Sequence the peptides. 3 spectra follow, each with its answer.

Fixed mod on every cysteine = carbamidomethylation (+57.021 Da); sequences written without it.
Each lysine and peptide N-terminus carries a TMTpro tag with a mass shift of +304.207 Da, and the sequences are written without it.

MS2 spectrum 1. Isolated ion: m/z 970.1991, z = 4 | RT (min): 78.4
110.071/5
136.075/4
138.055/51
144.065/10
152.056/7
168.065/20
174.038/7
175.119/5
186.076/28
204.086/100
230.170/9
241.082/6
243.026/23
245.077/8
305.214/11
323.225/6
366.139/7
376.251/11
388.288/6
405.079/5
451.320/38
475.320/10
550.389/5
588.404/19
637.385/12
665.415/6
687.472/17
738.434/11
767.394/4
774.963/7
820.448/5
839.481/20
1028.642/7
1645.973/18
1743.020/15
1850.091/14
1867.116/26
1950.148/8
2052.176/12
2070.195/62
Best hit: AVLVNNITTGEK, glycosylated (about 2011 Da of glycan, composition uncertain)
Chance of being right: 90%
Peaks accounted for: ox HexNAc at 204.086, Y1 at 2070.195, ox HexNAc fragment at 138.055, y1 at 451.320, ox HexNAc-H2O at 186.076, Y0 at 1867.116, ox HexNAc-2H2O at 168.065, y5 at 839.481, b3 at 588.404, b4 at 687.472, y3 at 637.385, b1 at 376.251, y4 at 738.434, cleaved tag at 305.214, b2 at 475.320, ox HexNAc fragment at 144.065, ox HexHexNAc at 366.139, b7 at 1028.642

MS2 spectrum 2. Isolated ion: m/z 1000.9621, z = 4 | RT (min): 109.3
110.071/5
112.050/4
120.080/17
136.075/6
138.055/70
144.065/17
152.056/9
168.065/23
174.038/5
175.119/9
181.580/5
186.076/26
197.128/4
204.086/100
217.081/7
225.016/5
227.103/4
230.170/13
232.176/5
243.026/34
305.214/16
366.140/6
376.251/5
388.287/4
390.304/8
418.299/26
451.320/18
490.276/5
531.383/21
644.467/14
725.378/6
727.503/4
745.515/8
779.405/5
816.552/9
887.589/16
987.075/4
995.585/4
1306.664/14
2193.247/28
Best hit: LLLTAAPNLTTSPAFR with an N-glycan of about 2011 Da, composition not settled
Chance of being right: 90%
Peaks accounted for: ox HexNAc at 204.086, ox HexNAc fragment at 138.055, Y1 at 2193.247, b1 at 418.299, ox HexNAc-H2O at 186.076, ox HexNAc-2H2O at 168.065, b2 at 531.383, imm F at 120.080, ox HexNAc fragment at 144.065, cleaved tag at 305.214, b6 at 887.589, b3 at 644.467, y1 at 175.119, b5 at 816.552, b4 at 745.515, a1 at 390.304, ox HexHexNAc at 366.140, y4 at 490.276, y7 at 779.405, Y0++ at 995.585, b4-H2O at 727.503

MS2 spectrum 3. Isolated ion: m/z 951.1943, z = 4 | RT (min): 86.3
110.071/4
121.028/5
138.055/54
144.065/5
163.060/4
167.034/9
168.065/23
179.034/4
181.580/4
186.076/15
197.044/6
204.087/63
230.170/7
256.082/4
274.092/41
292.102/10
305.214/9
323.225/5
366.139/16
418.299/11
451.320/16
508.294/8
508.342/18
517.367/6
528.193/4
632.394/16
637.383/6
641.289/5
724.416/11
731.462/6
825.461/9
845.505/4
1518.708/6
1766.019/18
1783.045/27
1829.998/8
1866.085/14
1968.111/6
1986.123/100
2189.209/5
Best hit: IVDVNLTSEGK, glycosylated (about 2019 Da of glycan, composition uncertain)
Chance of being right: 90%
Peaks accounted for: Y1 at 1986.123, ox HexNAc at 204.087, ox HexNAc fragment at 138.055, ox NeuAc-H2O at 274.092, Y0 at 1783.045, ox HexNAc-2H2O at 168.065, y2 at 508.342, b3 at 632.394, ox HexHexNAc at 366.139, y1 at 451.320, ox HexNAc-H2O at 186.076, b1 at 418.299, y4 at 724.416, ox NeuAc at 292.102, y5 at 825.461, cleaved tag at 305.214, y3 at 637.383, b4 at 731.462, b2 at 517.367, ox HexNAc fragment at 144.065, Y2 at 2189.209, b5 at 845.505, ox Hex2HexNAc at 528.193

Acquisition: Species of origin: Mus musculus. Digested with trypsin. Instrument: Orbitrap Fusion Lumos.